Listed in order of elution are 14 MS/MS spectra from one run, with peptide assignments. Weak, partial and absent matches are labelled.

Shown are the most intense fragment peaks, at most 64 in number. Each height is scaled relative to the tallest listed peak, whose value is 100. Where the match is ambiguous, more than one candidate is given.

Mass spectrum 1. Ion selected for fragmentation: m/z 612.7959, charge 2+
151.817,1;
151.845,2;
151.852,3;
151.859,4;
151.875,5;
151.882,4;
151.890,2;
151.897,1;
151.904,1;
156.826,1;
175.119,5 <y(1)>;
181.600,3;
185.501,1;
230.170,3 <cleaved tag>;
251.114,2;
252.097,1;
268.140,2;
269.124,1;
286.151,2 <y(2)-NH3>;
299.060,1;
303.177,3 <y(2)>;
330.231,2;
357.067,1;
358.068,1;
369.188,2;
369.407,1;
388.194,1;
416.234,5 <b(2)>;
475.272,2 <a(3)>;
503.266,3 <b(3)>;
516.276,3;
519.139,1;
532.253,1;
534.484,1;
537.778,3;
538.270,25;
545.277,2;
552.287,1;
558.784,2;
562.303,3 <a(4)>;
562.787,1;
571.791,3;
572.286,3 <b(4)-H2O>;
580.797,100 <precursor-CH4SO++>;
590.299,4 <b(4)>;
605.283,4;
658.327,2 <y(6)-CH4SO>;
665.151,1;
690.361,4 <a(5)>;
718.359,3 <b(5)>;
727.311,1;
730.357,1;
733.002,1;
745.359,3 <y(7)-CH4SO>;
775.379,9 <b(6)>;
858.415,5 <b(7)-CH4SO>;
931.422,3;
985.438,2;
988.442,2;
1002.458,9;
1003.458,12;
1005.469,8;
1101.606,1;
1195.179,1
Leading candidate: [+229.1629]-GESSQGM[+15.9949]QR
Certainty: 90%

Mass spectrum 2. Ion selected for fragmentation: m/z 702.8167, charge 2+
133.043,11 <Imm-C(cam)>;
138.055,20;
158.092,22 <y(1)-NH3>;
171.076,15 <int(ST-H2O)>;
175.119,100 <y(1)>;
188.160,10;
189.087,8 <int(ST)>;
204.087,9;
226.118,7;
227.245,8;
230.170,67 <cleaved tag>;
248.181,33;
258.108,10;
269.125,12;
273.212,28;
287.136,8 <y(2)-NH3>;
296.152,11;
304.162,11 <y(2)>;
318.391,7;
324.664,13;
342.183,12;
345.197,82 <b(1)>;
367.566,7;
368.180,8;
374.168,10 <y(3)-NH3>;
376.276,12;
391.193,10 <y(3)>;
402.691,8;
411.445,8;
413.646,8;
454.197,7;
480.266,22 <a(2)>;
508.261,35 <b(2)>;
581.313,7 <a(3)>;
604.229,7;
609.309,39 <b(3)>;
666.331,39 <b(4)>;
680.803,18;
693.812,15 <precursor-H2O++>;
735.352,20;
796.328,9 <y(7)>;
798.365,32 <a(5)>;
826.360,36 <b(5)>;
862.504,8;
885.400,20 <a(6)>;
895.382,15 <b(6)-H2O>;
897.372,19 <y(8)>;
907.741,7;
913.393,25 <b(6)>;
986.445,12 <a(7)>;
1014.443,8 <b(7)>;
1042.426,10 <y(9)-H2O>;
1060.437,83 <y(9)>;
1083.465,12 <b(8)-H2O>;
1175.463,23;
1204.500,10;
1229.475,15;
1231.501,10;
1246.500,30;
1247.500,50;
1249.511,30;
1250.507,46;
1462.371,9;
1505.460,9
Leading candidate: [+229.1629]-DYTGC[+57.0215]STSER
Certainty: 99%

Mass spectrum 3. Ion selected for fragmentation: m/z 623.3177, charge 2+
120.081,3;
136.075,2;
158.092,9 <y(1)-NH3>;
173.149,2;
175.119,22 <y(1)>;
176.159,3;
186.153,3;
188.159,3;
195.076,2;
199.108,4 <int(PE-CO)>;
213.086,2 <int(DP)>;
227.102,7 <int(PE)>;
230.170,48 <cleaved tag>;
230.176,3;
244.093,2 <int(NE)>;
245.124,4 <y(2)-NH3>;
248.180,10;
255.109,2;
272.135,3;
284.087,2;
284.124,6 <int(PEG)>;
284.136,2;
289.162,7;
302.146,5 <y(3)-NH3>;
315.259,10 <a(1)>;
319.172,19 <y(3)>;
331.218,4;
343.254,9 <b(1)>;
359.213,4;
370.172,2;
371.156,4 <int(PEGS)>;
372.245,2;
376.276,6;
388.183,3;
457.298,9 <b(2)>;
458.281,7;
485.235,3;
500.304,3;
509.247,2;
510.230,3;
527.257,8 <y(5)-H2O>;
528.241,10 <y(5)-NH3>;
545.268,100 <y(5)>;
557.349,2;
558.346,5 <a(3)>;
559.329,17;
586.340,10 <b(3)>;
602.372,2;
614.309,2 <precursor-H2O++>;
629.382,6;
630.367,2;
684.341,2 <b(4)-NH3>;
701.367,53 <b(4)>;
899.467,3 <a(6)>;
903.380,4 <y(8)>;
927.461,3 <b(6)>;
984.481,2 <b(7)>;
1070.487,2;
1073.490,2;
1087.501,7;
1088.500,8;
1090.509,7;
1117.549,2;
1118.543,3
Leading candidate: [+229.1629]-INEDPEGSR
Certainty: 99%

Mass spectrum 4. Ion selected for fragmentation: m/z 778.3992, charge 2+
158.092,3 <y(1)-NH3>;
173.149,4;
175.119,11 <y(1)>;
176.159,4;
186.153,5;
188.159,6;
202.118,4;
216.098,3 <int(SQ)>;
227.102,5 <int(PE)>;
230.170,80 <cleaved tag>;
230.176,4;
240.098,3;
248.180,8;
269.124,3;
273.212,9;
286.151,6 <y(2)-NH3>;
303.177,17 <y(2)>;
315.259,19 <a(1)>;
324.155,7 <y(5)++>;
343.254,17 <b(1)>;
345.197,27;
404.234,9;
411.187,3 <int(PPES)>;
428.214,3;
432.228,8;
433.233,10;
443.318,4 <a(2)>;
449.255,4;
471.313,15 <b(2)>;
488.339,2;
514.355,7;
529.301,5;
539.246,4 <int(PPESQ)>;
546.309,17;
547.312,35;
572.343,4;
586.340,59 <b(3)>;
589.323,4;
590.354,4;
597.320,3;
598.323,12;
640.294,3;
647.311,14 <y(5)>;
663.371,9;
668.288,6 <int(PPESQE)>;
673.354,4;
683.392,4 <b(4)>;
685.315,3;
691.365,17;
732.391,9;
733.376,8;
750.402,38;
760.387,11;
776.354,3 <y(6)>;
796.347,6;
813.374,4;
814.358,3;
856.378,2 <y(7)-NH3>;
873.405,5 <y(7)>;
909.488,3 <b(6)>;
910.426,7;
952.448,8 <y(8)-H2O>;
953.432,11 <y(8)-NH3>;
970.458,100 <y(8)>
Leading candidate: [+229.1629]-IQDPPESQEQR
Certainty: 99%

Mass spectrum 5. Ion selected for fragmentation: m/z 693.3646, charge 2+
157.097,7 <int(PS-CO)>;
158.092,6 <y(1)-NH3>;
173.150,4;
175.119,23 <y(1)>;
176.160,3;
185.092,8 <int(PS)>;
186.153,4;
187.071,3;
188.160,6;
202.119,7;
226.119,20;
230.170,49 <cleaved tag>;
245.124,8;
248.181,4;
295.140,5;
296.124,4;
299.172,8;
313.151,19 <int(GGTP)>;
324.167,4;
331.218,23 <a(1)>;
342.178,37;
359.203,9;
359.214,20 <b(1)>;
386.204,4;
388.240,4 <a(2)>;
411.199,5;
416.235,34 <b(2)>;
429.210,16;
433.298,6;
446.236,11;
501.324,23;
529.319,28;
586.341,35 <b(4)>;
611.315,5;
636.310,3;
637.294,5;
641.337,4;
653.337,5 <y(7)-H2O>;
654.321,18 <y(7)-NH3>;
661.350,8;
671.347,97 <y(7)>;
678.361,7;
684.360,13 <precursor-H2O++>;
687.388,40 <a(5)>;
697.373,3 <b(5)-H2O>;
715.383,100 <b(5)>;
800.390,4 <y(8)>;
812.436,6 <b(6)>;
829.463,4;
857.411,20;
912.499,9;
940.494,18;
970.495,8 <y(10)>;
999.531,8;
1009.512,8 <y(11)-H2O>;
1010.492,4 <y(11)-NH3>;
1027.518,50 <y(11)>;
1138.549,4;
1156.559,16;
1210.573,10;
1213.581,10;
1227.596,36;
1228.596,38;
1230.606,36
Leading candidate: [+229.1629]-EGAVEPSGGTPR
Certainty: 75%

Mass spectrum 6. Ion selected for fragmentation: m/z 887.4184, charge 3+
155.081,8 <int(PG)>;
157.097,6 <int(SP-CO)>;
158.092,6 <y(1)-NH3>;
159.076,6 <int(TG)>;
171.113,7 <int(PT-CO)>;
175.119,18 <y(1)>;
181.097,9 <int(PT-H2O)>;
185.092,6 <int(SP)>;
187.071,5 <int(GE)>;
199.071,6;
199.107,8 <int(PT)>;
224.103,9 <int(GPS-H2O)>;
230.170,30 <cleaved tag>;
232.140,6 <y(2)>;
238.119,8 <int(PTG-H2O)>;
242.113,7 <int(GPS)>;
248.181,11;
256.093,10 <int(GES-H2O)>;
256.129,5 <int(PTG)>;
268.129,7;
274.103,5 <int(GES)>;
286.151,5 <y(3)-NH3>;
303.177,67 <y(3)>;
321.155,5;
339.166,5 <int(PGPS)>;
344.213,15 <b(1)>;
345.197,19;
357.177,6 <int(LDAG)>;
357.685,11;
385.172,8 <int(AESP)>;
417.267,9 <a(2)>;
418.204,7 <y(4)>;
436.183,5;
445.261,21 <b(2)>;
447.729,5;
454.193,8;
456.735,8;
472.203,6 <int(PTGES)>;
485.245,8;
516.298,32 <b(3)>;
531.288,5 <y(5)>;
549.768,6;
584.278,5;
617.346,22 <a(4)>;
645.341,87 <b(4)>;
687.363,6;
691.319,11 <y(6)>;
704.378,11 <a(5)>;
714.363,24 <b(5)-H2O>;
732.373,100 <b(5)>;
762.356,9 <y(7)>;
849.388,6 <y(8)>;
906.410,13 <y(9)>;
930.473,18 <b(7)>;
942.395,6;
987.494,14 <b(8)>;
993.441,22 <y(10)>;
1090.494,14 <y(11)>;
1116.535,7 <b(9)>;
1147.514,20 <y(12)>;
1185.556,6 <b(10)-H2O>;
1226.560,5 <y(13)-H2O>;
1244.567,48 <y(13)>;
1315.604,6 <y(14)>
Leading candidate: [+229.1629]-NTAESPTGESAAAPGPSGSAC[+57.0215]LDAGR
Certainty: 99%

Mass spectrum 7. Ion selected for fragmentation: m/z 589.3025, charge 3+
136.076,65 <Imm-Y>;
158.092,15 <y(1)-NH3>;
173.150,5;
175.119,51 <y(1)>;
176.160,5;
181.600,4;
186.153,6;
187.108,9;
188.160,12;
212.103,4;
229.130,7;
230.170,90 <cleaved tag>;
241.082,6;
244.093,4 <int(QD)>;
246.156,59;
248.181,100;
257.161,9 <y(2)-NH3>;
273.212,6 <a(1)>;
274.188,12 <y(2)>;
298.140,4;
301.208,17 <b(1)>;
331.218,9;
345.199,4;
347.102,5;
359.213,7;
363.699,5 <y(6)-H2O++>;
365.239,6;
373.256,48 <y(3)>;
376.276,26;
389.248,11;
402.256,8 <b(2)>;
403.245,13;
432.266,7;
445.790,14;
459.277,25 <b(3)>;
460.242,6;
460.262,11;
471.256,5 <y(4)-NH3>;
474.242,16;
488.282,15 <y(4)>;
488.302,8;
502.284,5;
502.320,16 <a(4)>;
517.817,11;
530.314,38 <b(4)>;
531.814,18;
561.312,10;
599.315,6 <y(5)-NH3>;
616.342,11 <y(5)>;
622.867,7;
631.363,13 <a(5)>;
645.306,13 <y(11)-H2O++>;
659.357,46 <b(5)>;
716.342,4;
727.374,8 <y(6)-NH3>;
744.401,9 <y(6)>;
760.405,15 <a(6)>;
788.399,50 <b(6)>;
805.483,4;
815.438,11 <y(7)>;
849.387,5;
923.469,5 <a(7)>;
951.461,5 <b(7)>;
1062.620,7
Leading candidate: [+229.1629]-ATGAEEYAQQDVVR
Certainty: 99%

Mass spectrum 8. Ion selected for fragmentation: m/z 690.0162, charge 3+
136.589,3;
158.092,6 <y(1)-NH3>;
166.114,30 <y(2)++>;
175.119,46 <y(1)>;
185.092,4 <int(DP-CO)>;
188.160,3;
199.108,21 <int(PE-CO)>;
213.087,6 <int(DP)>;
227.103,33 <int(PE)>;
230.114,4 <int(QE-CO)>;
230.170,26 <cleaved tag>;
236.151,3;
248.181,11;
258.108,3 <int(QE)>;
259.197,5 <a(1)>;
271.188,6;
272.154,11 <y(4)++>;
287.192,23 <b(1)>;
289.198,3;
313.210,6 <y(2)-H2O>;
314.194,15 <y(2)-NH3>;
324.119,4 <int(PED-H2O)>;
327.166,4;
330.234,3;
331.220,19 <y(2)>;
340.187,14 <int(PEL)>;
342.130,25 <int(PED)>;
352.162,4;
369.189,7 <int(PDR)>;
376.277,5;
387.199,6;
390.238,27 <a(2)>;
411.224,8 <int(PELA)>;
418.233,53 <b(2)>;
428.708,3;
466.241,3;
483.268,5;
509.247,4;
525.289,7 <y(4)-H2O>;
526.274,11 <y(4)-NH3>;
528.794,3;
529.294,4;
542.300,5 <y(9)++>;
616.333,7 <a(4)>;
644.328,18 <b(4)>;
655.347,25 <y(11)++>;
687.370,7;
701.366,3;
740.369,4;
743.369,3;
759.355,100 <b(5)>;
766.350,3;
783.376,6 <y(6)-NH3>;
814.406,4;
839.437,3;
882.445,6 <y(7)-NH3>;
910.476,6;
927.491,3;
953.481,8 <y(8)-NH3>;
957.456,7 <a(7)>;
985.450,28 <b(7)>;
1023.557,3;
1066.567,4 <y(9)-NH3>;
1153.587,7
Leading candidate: [+229.1629]-GMPEDPELAVQEPDRR
Certainty: 99%

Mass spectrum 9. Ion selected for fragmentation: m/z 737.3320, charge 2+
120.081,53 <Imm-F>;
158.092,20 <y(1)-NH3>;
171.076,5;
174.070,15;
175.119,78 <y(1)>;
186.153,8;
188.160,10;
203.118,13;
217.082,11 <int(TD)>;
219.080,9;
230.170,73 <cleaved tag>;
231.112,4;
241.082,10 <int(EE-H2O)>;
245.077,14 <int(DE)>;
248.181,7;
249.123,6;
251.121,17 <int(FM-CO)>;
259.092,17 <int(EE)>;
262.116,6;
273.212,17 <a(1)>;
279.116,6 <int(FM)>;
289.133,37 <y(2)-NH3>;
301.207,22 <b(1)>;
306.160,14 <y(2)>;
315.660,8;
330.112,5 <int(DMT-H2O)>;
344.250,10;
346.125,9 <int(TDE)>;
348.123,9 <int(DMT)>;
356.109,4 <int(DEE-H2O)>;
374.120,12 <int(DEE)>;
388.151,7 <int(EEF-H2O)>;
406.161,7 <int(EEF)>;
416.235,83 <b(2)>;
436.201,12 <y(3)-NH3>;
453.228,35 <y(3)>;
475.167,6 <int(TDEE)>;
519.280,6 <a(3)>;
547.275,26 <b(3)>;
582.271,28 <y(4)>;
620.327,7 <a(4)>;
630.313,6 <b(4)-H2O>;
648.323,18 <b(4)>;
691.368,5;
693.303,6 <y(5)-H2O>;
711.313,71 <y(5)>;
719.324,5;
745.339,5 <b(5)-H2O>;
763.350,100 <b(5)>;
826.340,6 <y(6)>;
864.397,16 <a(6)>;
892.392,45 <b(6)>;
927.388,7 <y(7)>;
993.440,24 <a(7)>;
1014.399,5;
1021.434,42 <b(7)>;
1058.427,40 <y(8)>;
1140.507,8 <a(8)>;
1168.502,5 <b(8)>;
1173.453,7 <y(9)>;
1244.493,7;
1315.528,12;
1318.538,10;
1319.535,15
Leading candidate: [+229.1629]-ADMTDEEFMR
Certainty: 99%

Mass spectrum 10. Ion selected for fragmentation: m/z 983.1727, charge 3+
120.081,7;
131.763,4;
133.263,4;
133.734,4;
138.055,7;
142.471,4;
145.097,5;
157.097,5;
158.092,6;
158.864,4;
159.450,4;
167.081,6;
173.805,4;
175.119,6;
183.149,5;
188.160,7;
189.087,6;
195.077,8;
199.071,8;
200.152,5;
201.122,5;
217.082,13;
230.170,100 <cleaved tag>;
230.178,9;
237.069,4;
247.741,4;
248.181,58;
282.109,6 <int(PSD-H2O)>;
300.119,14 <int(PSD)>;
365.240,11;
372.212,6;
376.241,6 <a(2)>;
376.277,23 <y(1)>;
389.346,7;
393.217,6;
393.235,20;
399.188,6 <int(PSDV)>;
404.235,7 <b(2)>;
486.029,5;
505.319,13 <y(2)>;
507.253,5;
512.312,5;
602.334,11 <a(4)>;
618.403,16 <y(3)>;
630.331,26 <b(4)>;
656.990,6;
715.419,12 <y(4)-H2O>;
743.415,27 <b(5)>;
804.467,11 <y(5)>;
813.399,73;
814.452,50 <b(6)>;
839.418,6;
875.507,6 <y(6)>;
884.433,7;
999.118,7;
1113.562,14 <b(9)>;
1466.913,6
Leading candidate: [+229.1629]-SSPEIAPSDVTDESEVVTAADIEK[+229.1629]
Certainty: 90%

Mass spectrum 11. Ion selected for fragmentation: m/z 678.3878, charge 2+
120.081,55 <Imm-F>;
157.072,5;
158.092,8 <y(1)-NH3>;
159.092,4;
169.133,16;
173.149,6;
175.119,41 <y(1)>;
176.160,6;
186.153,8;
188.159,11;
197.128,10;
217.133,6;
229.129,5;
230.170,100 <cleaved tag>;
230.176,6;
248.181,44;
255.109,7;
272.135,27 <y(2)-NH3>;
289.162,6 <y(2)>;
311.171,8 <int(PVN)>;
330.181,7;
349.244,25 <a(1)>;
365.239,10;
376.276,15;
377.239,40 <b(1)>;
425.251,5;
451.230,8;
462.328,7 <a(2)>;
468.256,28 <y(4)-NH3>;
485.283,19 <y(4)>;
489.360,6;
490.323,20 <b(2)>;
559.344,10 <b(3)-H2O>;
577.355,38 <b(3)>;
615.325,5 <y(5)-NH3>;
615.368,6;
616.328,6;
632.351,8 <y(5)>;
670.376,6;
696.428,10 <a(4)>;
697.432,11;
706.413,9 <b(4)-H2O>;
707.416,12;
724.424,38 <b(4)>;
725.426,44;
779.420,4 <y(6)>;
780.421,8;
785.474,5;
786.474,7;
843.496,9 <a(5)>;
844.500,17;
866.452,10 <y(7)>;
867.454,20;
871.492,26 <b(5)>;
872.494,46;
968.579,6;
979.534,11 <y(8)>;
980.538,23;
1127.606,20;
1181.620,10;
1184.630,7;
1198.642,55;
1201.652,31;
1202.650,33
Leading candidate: [+229.1629]-FLSFFPVNR
Certainty: 99%

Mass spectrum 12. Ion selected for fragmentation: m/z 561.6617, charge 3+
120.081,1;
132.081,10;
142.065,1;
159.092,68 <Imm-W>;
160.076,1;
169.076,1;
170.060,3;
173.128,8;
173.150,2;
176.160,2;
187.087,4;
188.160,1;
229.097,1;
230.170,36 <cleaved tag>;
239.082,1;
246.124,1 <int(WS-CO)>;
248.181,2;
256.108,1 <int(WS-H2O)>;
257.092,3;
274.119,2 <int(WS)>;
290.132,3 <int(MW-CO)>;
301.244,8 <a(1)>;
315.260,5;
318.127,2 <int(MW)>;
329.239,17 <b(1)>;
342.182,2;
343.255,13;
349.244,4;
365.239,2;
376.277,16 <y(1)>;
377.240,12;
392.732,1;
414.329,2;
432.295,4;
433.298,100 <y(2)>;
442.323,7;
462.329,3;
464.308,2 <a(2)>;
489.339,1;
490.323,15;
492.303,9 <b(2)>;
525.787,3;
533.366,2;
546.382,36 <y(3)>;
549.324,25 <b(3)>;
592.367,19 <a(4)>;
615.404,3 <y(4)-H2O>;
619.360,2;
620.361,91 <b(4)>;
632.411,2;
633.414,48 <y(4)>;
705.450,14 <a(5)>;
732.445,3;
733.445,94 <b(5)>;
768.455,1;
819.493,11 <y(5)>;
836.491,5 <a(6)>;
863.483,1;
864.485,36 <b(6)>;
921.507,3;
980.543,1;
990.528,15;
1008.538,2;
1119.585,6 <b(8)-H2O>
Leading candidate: [+229.1629]-VYGALMWSLGK[+229.1629]
Certainty: 99%

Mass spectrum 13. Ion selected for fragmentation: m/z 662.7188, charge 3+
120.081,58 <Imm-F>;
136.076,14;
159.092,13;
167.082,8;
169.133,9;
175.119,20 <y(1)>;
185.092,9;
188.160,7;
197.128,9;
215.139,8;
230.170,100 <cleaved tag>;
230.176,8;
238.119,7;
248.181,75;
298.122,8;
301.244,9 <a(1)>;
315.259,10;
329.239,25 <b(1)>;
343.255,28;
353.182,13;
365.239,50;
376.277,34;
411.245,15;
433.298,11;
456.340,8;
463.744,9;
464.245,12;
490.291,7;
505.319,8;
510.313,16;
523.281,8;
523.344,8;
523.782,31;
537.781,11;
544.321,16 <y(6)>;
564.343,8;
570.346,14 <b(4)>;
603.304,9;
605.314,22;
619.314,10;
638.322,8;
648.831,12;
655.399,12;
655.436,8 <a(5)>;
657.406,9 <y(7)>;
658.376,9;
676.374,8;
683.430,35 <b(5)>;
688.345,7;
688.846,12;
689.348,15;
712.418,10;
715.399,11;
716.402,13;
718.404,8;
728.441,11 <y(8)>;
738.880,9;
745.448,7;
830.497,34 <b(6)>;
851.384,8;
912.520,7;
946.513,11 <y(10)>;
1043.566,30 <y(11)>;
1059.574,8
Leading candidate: [+229.1629]-VPSGLFIPSMAIGAIAGR
Certainty: 99%

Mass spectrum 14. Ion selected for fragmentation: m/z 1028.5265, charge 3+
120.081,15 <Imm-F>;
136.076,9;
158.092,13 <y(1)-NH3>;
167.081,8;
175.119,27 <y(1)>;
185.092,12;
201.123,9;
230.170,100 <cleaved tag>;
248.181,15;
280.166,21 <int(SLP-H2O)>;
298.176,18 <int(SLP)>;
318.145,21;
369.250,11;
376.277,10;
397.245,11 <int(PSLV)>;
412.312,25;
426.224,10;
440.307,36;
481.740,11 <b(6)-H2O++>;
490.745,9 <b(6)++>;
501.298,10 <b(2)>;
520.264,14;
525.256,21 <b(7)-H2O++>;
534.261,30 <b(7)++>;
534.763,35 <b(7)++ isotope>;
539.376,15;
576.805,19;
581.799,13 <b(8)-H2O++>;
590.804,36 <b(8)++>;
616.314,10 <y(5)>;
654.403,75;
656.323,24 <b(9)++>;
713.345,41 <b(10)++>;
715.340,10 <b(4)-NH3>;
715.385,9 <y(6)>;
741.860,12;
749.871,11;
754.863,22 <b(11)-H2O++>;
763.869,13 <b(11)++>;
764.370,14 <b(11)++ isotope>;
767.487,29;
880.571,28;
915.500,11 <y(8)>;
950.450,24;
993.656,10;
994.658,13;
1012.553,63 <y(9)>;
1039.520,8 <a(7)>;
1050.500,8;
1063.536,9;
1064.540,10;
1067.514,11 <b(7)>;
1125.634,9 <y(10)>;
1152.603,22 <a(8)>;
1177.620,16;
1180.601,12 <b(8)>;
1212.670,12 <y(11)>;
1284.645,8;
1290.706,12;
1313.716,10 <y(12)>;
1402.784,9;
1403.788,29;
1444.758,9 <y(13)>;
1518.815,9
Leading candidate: [+229.1629]-RDAC[+57.0215]FTSLMNTLMTSLPSLVQQQGR
Certainty: 99%

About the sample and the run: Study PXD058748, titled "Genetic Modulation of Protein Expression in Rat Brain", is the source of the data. This sample is of Rattus norvegicus origin. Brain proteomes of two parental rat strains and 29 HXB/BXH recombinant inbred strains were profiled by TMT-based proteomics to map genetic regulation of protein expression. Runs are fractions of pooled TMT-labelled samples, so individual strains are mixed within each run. Sample conditions: material: whole brain. Protein digestion was performed with trypsin. Recorded with HCD fragmentation (instrument: Orbitrap Fusion).